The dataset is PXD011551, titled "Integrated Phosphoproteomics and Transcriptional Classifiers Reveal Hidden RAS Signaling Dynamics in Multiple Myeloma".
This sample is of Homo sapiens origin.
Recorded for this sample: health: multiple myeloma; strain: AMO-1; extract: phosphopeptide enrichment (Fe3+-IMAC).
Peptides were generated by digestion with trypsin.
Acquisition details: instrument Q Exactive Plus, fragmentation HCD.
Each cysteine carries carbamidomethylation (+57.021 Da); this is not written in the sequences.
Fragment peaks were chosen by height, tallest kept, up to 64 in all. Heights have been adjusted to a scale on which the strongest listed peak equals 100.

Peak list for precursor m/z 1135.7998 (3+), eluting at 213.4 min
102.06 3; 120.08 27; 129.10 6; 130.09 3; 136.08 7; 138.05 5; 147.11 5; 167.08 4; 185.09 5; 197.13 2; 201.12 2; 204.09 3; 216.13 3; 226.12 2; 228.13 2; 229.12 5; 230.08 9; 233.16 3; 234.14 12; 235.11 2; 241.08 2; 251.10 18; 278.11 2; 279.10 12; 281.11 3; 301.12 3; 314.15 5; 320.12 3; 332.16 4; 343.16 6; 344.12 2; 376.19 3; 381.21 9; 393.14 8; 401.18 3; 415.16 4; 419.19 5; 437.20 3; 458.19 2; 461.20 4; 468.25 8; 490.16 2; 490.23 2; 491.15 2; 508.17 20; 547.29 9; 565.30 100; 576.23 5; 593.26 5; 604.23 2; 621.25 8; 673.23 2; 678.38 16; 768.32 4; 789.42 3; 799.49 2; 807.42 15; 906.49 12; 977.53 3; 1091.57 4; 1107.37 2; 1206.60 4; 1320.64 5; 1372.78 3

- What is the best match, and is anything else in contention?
  DYNDLFDGDDMS[Phospho]NAGDFLNDNAVEIPSFSK 0.99

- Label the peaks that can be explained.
  - immonium E, 102.06
- immonium F, 120.08
- y1-H2O, 129.10
- y1-NH3, 130.09
- immonium Y, 136.08
- y1, 147.11
- internal PS-H2O, 167.08
- internal PS, 185.09
- internal DL-CO, 201.12
- y2-H2O, 216.13
- internal LN, 228.13
- internal DL, 229.12
- internal ND, 230.08
- y2, 234.14
- internal SF, 235.11
- a2, 251.10
- internal YN, 278.11
- b2, 279.10
- internal DNA, 301.12
- internal PSF-H2O, 314.15
- internal FDG, 320.12
- internal PSF, 332.16
- internal NDL, 343.16
- internal NDN, 344.12
- internal DLF, 376.19
- y3, 381.21
- b3, 393.14
- internal NDNA, 415.16
- internal PSFS, 419.19
- y4, 468.25
- b4-H2O, 490.16
- internal NDLF, 490.23
- b4-NH3, 491.15
- b4, 508.17
- y5-H2O, 547.29
- y5, 565.30
- a5, 593.26
- b5-NH3, 604.23
- b5, 621.25
- y6, 678.38
- b6, 768.32
- y7-H2O, 789.42
- y7, 807.42
- y8, 906.49
- y9, 977.53
- y10, 1091.57
- y11, 1206.60
- y12, 1320.64

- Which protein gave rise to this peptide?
  WD repeat and HMG-box DNA-binding protein 1 (WDHD1, O75717), residues 322 to 351.